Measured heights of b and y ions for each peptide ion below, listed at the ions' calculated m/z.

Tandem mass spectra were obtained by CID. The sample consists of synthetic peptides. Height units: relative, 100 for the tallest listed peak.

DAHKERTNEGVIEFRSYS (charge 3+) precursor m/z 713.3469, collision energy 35
```text
'324.130' '11' b3
'451.224' '1' y7²⁺
'452.225' '7' b4
'476.733' '8' b8²⁺
'512.246' '12' y4
'529.269' '1' y9²⁺
'541.255' '15' b9²⁺
'569.765' '12' b10²⁺
'581.268' '5' b5
'593.791' '3' y10²⁺
'619.300' '72' b11²⁺
'659.315' '50' y5
'675.842' '51' b12²⁺
'701.336' '20' y12²⁺
'737.369' '3' b6
'740.363' '26' b13²⁺
'779.386' '19' y13²⁺
'788.357' '45' y6
'813.897' '7' b14²⁺
'838.417' '3' b7
'843.908' '66' y14²⁺
'891.948' '5' b15²⁺
'901.441' '62' y7
'907.955' '100' y15²⁺
'935.464' '4' b16²⁺
'952.460' '3' b8
'976.485' '7' y16²⁺
'1000.510' '7' y8
'1016.995' '5' b17²⁺
'1057.531' '22' y9
'1138.524' '3' b10
'1186.574' '3' y10
'1237.592' '5' b11
```

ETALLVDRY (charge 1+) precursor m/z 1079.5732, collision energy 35
```text
'338.182' '55' y2
'415.219' '6' b4
'453.209' '6' y3
'528.303' '11' b5
'552.278' '4' y4
'627.371' '6' b6
'665.362' '7' y5
'742.398' '4' b7
'778.446' '8' y6
'849.483' '11' y7
'898.499' '94' b8
'950.531' '100' y8
```

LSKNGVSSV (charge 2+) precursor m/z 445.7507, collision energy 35
```text
'201.123' '33' b2
'205.118' '30' y2
'292.150' '34' y3
'329.218' '9' b3
'343.695' '3' b7²⁺
'345.693' '1' y7²⁺
'387.211' '23' b8²⁺
'389.209' '5' y8²⁺
'391.219' '4' y4
'500.283' '4' b5
'562.283' '13' y6
'599.351' '72' b6
'686.383' '33' b7
'690.378' '100' y7
'773.415' '20' b8
'777.410' '61' y8
```

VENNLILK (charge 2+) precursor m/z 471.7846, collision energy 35
```text
'147.113' '5' y1
'229.118' '34' b2
'260.197' '13' y2
'343.161' '3' b3
'373.281' '10' y3
'422.250' '7' y7²⁺
'457.204' '4' b4
'486.365' '4' y4
'570.288' '4' b5
'600.408' '7' y5
'683.372' '6' b6
'714.451' '100' y6
'796.456' '5' b7
'843.493' '17' y7
```

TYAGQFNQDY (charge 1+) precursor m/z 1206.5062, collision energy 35
```text
'425.167' '3' y3
'521.235' '6' b5
'539.210' '9' y4
'668.304' '23' b6
'686.278' '21' y5
'782.347' '18' b7
'814.337' '7' y6
'871.358' '32' y7
'910.405' '43' b8
'942.395' '93' y8
'1025.432' '100' b9
'1105.458' '3' y9
```

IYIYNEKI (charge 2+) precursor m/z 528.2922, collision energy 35
```text
'260.197' '2' y2
'277.155' '46' b2
'389.239' '2' y3
'390.239' '12' b3
'462.745' '9' b7²⁺
'471.750' '4' y7²⁺
'503.282' '8' y4
'553.302' '2' b4
'666.346' '37' y5
'667.345' '12' b5
'779.430' '100' y6
'796.388' '4' b6
'924.483' '8' b7
'942.493' '10' y7
```